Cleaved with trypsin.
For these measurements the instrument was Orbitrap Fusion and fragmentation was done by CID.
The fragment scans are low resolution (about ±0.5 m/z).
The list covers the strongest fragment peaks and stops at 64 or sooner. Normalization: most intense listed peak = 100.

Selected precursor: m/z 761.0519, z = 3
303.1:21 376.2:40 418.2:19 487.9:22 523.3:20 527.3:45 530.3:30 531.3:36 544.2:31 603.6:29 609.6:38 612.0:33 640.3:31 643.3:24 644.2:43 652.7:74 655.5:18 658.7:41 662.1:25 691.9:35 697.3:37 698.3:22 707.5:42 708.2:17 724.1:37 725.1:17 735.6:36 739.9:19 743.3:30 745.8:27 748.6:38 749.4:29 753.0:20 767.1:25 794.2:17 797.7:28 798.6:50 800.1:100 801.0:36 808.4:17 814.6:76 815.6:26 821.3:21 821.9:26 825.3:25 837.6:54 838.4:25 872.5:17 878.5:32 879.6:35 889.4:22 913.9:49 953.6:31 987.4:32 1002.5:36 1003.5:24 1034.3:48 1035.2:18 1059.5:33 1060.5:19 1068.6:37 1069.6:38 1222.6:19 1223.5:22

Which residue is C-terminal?
K (lysine).

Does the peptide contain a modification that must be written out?
Yes, it bears a TMT 6/10/11-plex tag on the N-terminus, oxidation on M11, trioxidation on C15 and a TMT 6/10/11-plex tag on K16.

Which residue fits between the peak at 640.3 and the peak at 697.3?
The gap amounts to 57.0; the matching residue is glycine (G) at residue mass 57.0.

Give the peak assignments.
376.2 -> y1+; 527.3 -> y2+; 640.3 -> y3+; 697.3 -> y4+; 825.3 -> y5+; 1059.5 -> y7+; 544.2 -> b3+; 889.4 -> b6+; 1002.5 -> b7+; 655.5 -> b10++; 953.6 -> b15++; 808.4 -> y5-NH3+; 530.3 -> b8++ or y7++; 612.0 -> y8++ or b9++; 821.3 -> b13++ or y12++; 1222.6 -> y8+ or b9+; 1003.5 -> b7+ M+1; 1060.5 -> y7+ M+1

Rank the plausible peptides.
* [+229.1629]-GWAPTFLGYSM[+15.9949]QGLC[+47.9847]K[+229.1629] (fairly high)

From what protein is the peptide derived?
Solute carrier family 25 member 3 (SLC25A3, Q00325), residues 122 to 137.

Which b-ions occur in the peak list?
b3, b6, b7, b10 and b15.

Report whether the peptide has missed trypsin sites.
None were missed.

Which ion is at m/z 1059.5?
You are looking at y7+ at m/z 1059.5, which corresponds to the last 7 residues (SMQGLCK), charge 1+.